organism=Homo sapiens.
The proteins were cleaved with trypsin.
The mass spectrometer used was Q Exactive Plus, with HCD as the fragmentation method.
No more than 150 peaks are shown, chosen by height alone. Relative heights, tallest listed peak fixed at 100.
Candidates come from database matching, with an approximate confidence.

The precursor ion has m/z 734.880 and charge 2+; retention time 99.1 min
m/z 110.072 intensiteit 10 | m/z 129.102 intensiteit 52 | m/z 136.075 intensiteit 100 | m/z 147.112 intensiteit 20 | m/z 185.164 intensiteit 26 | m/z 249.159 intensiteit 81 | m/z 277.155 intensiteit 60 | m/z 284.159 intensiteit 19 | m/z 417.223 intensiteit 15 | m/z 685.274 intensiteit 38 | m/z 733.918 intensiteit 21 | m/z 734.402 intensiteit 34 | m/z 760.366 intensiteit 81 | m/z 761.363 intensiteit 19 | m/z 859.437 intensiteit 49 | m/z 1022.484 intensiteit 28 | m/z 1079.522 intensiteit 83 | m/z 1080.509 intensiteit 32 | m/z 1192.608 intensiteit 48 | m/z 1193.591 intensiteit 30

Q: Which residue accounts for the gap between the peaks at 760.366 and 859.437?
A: Spacing 99.071 -> valine (V), residue mass 99.068.

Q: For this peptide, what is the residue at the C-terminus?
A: R, that is, arginine.

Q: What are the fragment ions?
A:
* 417.22 = y4
* 760.37 = y7
* 859.44 = y8
* 1079.52 = y10
* 1192.61 = y11
* 277.16 = b2
* 249.16 = a2
* 136.08 = immonium Y
* 761.36 = y7 isotope

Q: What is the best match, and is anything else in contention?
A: YLLGYVSQQGGQR, 99%

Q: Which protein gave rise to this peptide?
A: Protein fem-1 homolog B (FEM1B, Q9UK73), residues 34 to 46.

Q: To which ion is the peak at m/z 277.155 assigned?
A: Ion: b2. m/z: 277.155. Corresponds to the first 2 residues (YL), charge 1+.